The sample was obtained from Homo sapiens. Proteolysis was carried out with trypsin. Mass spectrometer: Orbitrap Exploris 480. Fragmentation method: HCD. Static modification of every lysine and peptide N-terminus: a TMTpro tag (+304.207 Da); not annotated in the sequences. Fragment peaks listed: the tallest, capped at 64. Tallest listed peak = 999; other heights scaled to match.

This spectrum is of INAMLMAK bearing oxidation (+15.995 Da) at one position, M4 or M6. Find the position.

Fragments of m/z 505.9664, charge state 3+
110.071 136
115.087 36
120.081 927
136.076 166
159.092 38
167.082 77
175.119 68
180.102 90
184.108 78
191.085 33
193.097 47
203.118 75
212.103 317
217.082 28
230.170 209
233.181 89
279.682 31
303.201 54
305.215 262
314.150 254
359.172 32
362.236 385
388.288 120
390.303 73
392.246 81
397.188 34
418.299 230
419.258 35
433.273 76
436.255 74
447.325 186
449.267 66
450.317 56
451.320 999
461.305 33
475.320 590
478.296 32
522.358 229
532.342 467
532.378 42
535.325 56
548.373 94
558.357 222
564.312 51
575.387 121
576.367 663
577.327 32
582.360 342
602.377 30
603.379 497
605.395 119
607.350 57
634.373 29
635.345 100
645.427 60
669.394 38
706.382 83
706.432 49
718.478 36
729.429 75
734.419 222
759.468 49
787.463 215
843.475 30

Supporting ion data: y(3) at 669.394 and b(4) at 734.419. Fit: M6, not M4. The modification is assigned to M6: INAMLM[+15.9949]AK.

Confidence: confident, 98%
Assignments: {"305.215": "tag ion", "390.303": "a(1)", "418.299": "b(1)", "451.320": "y(1)", "522.358": "y(2)", "532.342": "b(2)", "575.387": "a(3)", "603.379": "b(3)", "605.395": "y(3)-CH4SO", "669.394": "y(3)", "718.478": "y(4)-CH4SO", "734.419": "b(4)"}
Likely also present: GITPNFMK, charge 3, m/z 505.97; its peaks: b(2) 475.320, b(3) 576.367, y(2) 582.360, y(3) 729.429, b(5) 787.463, y(4) 843.475